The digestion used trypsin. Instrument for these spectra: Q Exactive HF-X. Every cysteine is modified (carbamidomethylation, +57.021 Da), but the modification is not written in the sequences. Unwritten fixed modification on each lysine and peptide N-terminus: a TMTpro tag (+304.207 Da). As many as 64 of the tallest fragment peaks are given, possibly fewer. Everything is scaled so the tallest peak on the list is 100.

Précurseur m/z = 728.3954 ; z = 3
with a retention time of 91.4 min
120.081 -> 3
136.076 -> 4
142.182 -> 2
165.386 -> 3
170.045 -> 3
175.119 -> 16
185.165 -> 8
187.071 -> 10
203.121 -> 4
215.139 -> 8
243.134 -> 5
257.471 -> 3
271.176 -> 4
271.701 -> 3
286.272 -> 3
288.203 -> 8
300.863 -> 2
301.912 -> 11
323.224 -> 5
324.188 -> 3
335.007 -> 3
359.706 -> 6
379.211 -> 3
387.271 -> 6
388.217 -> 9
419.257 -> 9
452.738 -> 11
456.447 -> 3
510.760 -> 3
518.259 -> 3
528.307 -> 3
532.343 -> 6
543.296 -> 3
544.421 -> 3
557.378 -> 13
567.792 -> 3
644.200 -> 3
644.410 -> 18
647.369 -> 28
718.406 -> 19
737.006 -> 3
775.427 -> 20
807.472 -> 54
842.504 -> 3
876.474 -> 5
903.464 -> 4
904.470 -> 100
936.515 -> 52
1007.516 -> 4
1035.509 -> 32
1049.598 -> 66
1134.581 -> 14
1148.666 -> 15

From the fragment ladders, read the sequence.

Charge 3+ and m/z 728.3954 put the neutral mass of the precursor at 2182.164 Da.

For the y series, read from the C-terminus and start from water plus a proton (19.018):
y1 175.119: +156.101 = R
y2 288.203: +113.084 = L/I
y3 387.271: +99.068 = V
y5 557.378: +170.107 = maybe A + V, or G + L/I; order not shown
y6 644.410: +87.032 = S
y7 807.472: +163.062 = Y
y8 936.515: +129.043 = E
y9 1049.598: +113.083 = L/I
y10 1148.666: +99.068 = V
Step from the last y ion to MH+: 1034.51 = a gap, not read here

b fragments, read from the N-terminus, starting with one proton (1.007):
b1 419.257: +418.250 = N with the terminal +304.21
b2 532.343: +113.086 = L/I
b3 647.369: +115.026 = D
b4 718.406: +71.037 = A
b5 775.427: +57.021 = G
b6 904.470: +129.043 = E
b7 1035.509: +131.039 = M
b8 1134.581: +99.072 = V

What the steps support is NLDAGEMVLEYS<gap 170.107>VLR; they leave the rest open. Any L could be I.

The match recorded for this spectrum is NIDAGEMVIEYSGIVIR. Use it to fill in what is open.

Gap 170.107 -> GI (170.106)
Calculated mass 2182.163 Da; observed 2182.164 Da.

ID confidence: 99%
Peaks accounted for: b6 (904.470); y9 (1049.598); y7 (807.472); y8 (936.515); b7 (1035.509); b3 (647.369); b5 (775.427); b4 (718.406); y6 (644.410); y1 (175.119); y10 (1148.666); b8 (1134.581); y5 (557.378); int DA (187.071); b1 (419.257); int IE-CO (215.139); y2 (288.203); b2 (532.343); y3 (387.271); int IE (243.134); a6 (876.474); a7 (1007.516); Imm-Y (136.076); y2-NH3 (271.176)